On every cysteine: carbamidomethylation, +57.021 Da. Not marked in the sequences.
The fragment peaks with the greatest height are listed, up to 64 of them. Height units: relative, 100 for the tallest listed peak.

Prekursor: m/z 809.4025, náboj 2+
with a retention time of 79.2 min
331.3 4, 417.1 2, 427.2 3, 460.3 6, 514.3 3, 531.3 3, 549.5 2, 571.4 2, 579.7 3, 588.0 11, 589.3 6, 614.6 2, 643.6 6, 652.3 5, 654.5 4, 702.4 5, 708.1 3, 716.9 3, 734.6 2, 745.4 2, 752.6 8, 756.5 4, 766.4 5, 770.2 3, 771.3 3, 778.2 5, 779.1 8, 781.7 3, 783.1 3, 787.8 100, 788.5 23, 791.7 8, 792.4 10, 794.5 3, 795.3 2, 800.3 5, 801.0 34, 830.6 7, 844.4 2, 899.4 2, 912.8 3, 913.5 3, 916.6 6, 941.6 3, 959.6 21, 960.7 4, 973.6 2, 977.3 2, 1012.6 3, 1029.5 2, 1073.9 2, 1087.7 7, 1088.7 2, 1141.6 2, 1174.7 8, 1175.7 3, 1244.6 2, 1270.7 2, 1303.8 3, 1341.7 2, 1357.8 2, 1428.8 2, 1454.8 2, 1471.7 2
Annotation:
| m/z | ion |
|---|---|
| 788.5 | b7 |
| 959.6 | y8 |
| 588.0 | y10^2 |
| 752.6 | y13^2 |
| 1174.7 | y10 |
| 1087.7 | y9 |
| 830.6 | y7 |
| 460.3 | y4 |
| 589.3 | y5 |
| 916.6 | b8 |
| 702.4 | y6 |
| 960.7 | y8+i |
| 331.3 | y3 |
| 1175.7 | y10+i |
| 531.3 | b5 |
| 941.6 | y8-H2O |
| 771.3 | b7-NH3 |
| 1303.8 | y11 |
| 716.9 | y12^2 |
| 1088.7 | y9+i |
| 1029.5 | b9 |
| 1141.6 | b10-NH3 |
| 1341.7 | b12-NH3 |
| 1454.8 | b13-NH3 |
| 1471.7 | b13 |
| 899.4 | b8-NH3 |
Matches:
  [Carbamyl]-AAEESKEQIEEALK, 90%
Mods: carbamylation on the N-terminus
Molecular formula: C67H112N18O28
Theoretical neutral mass: 1616.7893 Da
Error: +0.7 ppm
Explained intensity: 36%
Cleavages seen: 12 of 13
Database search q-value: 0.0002
Source protein: Cell division protein FtsZ (ftsZ, P17865)
Location: 81-94
Neutral mass: 1616.790 Da
Residues the ladder does not order: A12-L13

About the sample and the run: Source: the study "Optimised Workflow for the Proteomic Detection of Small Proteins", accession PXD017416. Biological source: Bacillus subtilis subsp. subtilis str. 168. Conditions of this sample: strain: 168 trp+; material: cells; extract: Lys-C digest; method: LTQ Orbitrap Elite, CID. Fragmented using CID. Low-resolution MS/MS; allow 0.5 m/z on fragment masses.